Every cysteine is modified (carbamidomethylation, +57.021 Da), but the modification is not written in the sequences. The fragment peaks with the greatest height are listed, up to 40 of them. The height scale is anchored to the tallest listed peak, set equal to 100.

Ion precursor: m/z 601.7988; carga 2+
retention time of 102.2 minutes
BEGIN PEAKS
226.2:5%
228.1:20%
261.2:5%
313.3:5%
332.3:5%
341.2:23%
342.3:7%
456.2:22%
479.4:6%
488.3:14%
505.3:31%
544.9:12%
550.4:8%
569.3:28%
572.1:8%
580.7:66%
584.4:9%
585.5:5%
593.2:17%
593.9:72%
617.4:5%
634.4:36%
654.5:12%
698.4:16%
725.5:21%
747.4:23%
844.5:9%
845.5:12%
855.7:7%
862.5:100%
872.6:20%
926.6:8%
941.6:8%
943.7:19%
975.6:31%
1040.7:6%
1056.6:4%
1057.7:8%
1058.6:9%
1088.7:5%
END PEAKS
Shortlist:
1) (+43.01)-ALIDIENEDK (fairly high)
Mods: carbamylation on the N-terminus; Chemical formula: C50H83N13O21; Mass error: +0.3 ppm; Intensity explained: 55%; Bonds covered: 8 of 9; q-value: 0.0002; Neutral mass: 1201.583 Da; Residues whose order the peaks leave open: N7-E8
Assignments:
228.1 → b2
313.3 → a3
341.2 → b3
456.2 → b4
479.4 → y8-H2O++
488.3 → y8++ or y4-NH3
505.3 → y4
544.9 → y9++
569.3 → b5
617.4 → y5-NH3
634.4 → y5
698.4 → b6
747.4 → y6
844.5 → y7-H2O
862.5 → y7
941.6 → b8
975.6 → y8
1056.6 → b9
1088.7 → y9

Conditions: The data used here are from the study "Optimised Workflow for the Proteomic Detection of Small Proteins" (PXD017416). Biological source: Bacillus subtilis subsp. subtilis str. 168. Sample details: strain: 168 trp+; material: cells; extract: Lys-C digest; method: LTQ Orbitrap Elite, CID. Fragmentation used: CID. Fragment masses are of low resolution, good to about 0.5 m/z.